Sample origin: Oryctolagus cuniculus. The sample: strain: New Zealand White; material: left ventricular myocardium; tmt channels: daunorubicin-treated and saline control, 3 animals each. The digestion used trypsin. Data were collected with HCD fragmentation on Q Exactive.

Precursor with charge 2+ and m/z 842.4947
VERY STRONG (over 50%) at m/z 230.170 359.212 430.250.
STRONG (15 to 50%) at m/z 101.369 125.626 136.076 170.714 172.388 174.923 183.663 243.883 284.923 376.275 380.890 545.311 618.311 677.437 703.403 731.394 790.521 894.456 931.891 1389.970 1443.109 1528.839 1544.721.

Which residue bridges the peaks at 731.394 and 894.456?
Gap of 163.062 observed, consistent with residue mass 163.063 for tyrosine (Y).

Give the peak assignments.
136.076 imm Y; 230.170 whole tag; 359.212 b1+; 376.275 y1+; 430.250 b2+; 618.311 b4+; 677.437 y4+; 703.403 a5+; 731.394 b5+; 790.521 y5+; 894.456 b6+

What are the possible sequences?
{"[TMT6plex]-EAMGIYISTLK[TMT6plex]": "99%"}

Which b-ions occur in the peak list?
b1, b2, b4, b5 and b6.

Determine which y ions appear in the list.
y1, y4 and y5.